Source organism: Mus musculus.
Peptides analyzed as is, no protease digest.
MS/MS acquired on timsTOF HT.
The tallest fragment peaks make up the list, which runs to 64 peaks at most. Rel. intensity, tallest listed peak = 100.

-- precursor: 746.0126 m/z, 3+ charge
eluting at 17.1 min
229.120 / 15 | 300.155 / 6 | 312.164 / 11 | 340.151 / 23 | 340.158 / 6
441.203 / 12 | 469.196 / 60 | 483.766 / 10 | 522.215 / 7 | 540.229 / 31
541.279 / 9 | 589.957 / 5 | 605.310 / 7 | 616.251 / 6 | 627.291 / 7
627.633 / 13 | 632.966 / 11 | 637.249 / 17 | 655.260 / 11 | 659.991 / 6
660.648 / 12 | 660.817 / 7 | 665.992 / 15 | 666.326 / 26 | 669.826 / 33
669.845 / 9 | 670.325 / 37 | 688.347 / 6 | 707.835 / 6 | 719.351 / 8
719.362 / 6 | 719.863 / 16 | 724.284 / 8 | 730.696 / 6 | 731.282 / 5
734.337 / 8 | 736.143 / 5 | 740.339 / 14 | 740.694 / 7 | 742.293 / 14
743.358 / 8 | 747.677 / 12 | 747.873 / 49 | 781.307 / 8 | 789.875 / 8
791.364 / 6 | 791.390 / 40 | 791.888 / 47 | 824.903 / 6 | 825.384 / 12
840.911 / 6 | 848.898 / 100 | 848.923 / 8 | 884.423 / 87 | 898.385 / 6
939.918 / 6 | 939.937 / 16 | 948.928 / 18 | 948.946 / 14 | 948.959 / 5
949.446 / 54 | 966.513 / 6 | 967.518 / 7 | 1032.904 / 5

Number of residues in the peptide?
It contains 20 residues.

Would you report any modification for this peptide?
Yes, as follows: cyclisation to pyroglutamate on the N-terminus.

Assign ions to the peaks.
966.513 = y8; 483.766 = y8²⁺; 541.279 = y9²⁺; 605.310 = y10²⁺; 669.826 = y11²⁺; 719.362 = y12²⁺; 747.873 = y13²⁺; 791.390 = y14²⁺; 848.898 = y15²⁺; 884.423 = y16²⁺; 948.946 = y17²⁺; 632.966 = y17³⁺; 665.992 = y18³⁺; 340.151 = b3; 469.196 = b4; 540.229 = b5; 655.260 = b6; 742.293 = b7; 898.385 = b9; 660.817 = y11-H2O²⁺; 939.937 = y17-H2O²⁺; 522.215 = b5-H2O; 637.249 = b6-H2O; 724.284 = b7-H2O; 781.307 = b8-H2O; 441.203 = a4; 740.339 = precursor-NH3³⁺; 229.120 = int(EV); 300.155 = int(VEA); 666.326 = y18³⁺ M+1; 670.325 = y11²⁺ M+1; 791.888 = y14²⁺ M+1; 967.518 = y8 M+1

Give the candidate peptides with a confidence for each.
(-17.03)-QEVEADSGVEQDPHAKHLYT, 0.99